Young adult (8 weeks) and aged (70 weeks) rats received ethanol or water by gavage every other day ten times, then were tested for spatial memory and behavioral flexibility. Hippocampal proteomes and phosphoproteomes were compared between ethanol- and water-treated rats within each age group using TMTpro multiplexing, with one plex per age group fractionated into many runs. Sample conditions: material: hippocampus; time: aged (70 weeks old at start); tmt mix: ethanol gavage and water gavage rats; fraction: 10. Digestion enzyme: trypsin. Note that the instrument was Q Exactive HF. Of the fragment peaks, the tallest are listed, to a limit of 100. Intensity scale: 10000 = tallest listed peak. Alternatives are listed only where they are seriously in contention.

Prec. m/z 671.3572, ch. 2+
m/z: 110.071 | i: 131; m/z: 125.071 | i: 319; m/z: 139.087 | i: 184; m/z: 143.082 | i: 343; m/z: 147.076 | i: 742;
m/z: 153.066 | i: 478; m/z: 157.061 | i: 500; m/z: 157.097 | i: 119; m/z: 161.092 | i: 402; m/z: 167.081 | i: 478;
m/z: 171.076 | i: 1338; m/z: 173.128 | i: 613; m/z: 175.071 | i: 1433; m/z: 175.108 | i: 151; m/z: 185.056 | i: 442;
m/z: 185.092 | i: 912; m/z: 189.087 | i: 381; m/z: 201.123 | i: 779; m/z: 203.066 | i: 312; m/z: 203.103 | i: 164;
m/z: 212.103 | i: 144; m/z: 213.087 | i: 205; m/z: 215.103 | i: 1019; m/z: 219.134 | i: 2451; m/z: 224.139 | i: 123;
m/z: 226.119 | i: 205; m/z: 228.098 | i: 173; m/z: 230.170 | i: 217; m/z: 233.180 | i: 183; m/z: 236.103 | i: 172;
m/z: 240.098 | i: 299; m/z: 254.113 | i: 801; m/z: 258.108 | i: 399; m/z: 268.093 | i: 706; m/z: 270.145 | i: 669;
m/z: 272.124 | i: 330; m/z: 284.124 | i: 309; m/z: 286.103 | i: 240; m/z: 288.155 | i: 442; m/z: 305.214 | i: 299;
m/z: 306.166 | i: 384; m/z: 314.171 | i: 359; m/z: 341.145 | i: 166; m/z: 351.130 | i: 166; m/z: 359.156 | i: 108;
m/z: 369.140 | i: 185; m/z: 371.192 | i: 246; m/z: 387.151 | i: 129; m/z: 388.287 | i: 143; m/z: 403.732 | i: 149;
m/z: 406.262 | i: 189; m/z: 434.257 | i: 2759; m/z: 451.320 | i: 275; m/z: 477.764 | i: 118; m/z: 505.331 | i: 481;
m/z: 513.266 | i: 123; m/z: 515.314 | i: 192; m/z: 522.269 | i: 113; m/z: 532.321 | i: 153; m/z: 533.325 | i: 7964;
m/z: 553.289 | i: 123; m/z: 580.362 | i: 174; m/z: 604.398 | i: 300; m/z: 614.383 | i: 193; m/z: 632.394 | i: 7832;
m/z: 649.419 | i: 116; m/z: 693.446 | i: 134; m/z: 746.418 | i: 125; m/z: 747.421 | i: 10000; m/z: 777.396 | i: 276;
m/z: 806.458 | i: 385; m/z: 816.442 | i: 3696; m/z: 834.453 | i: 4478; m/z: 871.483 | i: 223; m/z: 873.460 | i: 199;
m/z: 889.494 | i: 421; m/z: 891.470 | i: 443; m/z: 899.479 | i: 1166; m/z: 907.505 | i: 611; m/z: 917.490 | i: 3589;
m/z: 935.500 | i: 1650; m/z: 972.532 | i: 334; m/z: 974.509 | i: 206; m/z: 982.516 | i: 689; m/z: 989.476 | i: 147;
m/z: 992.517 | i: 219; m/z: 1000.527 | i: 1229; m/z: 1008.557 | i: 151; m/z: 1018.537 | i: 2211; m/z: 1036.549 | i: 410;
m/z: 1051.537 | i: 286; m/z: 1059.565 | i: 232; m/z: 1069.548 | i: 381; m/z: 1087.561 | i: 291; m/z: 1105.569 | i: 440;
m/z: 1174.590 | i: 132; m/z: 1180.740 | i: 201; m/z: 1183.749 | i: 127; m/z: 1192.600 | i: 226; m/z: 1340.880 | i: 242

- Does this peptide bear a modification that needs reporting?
  Yes. Modification list: a TMTpro tag on the N-terminus.

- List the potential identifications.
  - (+304.21)-EVVDSTTSSL | 99%

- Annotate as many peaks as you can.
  [(147.076, "internal-SS-CO"), (157.061, "internal-SS-H2O"), (161.092, "internal-ST-CO"), (171.076, "internal-ST-H2O"), (175.071, "internal-SS"), (175.108, "internal-TT-CO"), (185.056, "internal-DS-H2O"), (185.092, "internal-TT-H2O"), (189.087, "internal-ST"), (201.123, "y2-H2O"), (203.066, "internal-DS"), (203.103, "internal-TT"), (215.103, "internal-VD"), (219.134, "y2"), (288.155, "y3-H2O"), (305.214, "whole tag"), (306.166, "y3"), (314.171, "internal-VVD"), (406.262, "a1"), (434.257, "b1"), (505.331, "a2"), (515.314, "b2-H2O"), (533.325, "b2"), (604.398, "a3"), (614.383, "b3-H2O"), (632.394, "b3"), (747.421, "b4"), (806.458, "a5"), (816.442, "b5-H2O"), (834.453, "b5"), (907.505, "a6"), (917.490, "b6-H2O"), (935.500, "b6"), (1008.557, "a7"), (1018.537, "b7-H2O"), (1036.549, "b7"), (1105.569, "b8-H2O"), (1192.600, "b9-H2O")]

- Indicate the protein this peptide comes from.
  Metabotropic glutamate receptor 2 (Grm2, P31421), residues 863 to 872.